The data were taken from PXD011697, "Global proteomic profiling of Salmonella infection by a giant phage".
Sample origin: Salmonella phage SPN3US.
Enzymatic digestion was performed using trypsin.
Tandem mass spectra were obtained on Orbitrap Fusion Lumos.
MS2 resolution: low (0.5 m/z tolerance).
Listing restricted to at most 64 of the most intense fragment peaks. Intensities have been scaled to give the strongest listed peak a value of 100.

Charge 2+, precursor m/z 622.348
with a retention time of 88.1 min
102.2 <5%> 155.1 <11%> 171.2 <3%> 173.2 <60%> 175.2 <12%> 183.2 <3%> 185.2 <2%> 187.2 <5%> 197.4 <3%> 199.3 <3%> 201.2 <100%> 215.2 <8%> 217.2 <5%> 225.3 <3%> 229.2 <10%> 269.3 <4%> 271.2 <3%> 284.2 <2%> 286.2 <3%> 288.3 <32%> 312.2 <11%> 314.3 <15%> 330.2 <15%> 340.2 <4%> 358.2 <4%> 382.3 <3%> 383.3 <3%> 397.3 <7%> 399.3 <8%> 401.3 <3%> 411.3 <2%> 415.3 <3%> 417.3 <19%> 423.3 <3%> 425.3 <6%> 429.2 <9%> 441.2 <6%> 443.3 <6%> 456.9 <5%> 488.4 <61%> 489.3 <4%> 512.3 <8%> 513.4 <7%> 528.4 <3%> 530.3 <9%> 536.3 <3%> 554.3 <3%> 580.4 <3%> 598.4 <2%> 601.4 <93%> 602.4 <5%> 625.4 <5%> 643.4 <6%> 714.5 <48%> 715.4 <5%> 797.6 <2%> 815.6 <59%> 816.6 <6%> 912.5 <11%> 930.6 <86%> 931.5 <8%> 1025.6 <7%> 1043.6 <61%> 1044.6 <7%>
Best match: AELDTLLAEIR, firm
PTMs: none | Elemental formula: C54H94N14O19 | Explained intensity: 83% | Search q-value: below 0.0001
Ion assignments: 201.2 b2, 601.4 y5, 930.6 y8, 1043.6 y9, 488.4 y4, 173.2 a2, 815.6 y7, 714.5 y6, 288.3 y2, 417.3 y3, 314.3 b3, 175.2 y1, 912.5 y8-H2O, 530.3 b5, 429.2 b4, 399.3 y3-H2O or y7-H2O 2+, 931.5 y8 isotope, 512.3 b5-H2O, 1025.6 y9-H2O, 1044.6 y9 isotope, 643.4 b6, 816.6 y7 isotope, 625.4 b6-H2O, 715.4 y6 isotope, 602.4 y5 isotope, 489.3 y4 isotope, 271.2 y2-NH3, 286.2 a3, 401.3 a4, 183.2 b2-H2O, 411.3 b4-H2O, 797.6 y7-H2O